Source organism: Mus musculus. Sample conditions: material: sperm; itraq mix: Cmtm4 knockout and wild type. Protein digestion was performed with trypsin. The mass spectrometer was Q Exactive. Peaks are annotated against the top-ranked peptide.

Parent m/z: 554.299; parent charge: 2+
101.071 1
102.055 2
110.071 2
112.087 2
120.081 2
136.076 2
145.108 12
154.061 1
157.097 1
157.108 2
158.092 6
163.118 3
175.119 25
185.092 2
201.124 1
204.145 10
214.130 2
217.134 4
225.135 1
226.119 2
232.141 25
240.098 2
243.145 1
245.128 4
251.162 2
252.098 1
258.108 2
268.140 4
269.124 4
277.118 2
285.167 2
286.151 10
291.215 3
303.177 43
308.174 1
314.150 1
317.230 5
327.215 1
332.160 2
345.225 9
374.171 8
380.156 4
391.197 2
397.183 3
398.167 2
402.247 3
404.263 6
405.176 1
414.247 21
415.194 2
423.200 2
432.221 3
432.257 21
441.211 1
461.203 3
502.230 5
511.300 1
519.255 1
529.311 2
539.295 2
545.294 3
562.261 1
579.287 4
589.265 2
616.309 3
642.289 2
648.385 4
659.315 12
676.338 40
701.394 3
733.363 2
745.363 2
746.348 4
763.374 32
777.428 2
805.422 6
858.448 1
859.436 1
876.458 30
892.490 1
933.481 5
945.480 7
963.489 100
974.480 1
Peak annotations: y1+ +R = 175.119; y2+ +Q = 303.177; y3+ +E = 432.221; y4+ +F = 579.287; y5+ +P = 676.338; y6+ +S = 763.374; y7+ +L = 876.458; b1+ +(+144.10)-S = 232.141; b2+ +L = 345.225; b3+ +S = 432.257; b4+ +P = 529.311; b6+ +FE = 805.422; b7+ +Q = 933.481; y1-H2O+ = 157.108; y1-NH3+ = 158.092; y2-H2O+ = 285.167; y2-NH3+ = 286.151; y3-NH3+ = 415.194; y4-NH3+ = 562.261; y5-NH3+ = 659.315; y6-H2O+ = 745.363; y6-NH3+ = 746.348; y7-H2O+ = 858.448; y7-NH3+ = 859.436; b2-H2O+ = 327.215; b3-H2O+ = 414.247; b4-H2O+ = 511.300; a1+ = 204.145; a2+ = 317.230; a3+ = 404.263; a6+ = 777.428; p-H2O++ = 545.294; int(SP-CO) = 157.097; int(SP) = 185.092; int(LS) = 201.124; int(PF-CO) = 217.134; int(EQ-H2O) = 240.098; int(PF) = 245.128; int(EQ) = 258.108; int(FE) = 277.118; int(SPF-H2O) = 314.150; int(SPF) = 332.160; int(PFE) = 374.171; int(FEQ) = 405.176; int(SPFE) = 461.203; int(PFEQ) = 502.230; imm Q = 101.071; imm E = 102.055; imm R-NH3 = 112.087; imm F = 120.081; intact tag = 145.108
Candidate: (+144.10)-SLSPFEQR
Certainty: confident, 99%
Could also be: none
PTMs: an iTRAQ 4-plex tag on the N-terminus
Formula: C46[13C]3H78N13[15N]O15
Intensity explained: 70%
Backbone bonds with an ion: 7 of 7
Neutral mass: 1106.583 Da
Termini: one end was not made by the enzyme
Order not fixed by the main ion series: none